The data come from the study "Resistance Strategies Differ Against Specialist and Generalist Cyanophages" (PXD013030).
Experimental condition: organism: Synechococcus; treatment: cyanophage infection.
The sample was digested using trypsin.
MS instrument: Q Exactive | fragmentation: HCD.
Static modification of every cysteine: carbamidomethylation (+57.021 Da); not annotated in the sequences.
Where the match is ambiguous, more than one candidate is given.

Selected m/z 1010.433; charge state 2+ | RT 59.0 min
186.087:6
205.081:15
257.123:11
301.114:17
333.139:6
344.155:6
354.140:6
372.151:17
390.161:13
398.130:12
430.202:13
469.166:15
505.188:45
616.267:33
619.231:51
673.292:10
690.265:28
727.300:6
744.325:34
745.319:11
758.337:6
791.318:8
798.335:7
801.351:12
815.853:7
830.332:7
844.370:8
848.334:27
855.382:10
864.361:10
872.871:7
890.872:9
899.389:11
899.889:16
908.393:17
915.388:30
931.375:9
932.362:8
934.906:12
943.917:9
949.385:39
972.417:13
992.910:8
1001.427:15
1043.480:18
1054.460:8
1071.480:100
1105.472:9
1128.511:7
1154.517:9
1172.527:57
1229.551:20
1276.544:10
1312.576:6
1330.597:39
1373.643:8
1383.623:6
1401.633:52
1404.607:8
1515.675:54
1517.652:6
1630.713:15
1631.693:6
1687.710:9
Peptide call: TDGRGEGAGNGVTGTANN(deam)GGAAD
Estimated confidence: 0.99
Mods: deamidation on N18
Elemental formula: C76H122N28O37
Bonds covered: 18 of 22
Observed mass: 2018.851 Da
Order not shown by the fragments: T1-R4, G5-E6
Fragment assignments: int(AN) = 186.087 | y2 = 205.081 | int(GGAA) = 257.123 | int(ANN(deam)) = 301.114 | y4 = 333.139 | int(GTAN) = 344.155 | y5-H2O = 372.151 | y5 = 390.161 | b4 = 430.202 | y6 = 505.188 | b6 = 616.267 | y7 = 619.231 | b7 = 673.292 | y8 = 690.265 | b8-NH3 = 727.300 | b8 = 744.325 | b17++ = 758.337 | y9 = 791.318 | b9 = 801.351 | b18++ = 815.853 | y10-H2O = 830.332 | b19++ = 844.370 | y10 = 848.334 | b20-NH3++ = 864.361 | b20++ = 872.871 | b21-H2O++ = 899.389 | b21-NH3++ = 899.889 | b21++ = 908.393 | b10 = 915.388 | y11-H2O = 931.375 | y11-NH3 = 932.362 | b22-H2O++ = 934.906 | b22++ = 943.917 | y11 = 949.385 | b11 = 972.417 | parent-H2O++ = 1001.427 | a12 = 1043.480 | b12-NH3 = 1054.460 | b12 = 1071.480 | y13 = 1105.472 | b13-H2O = 1154.517 | b13 = 1172.527 | b14 = 1229.551 | y15 = 1276.544 | b15-H2O = 1312.576 | b15 = 1330.597 | a16 = 1373.643 | b16-H2O = 1383.623 | b16 = 1401.633 | y17 = 1404.607 | b17 = 1515.675 | b18 = 1630.713 | b19 = 1687.710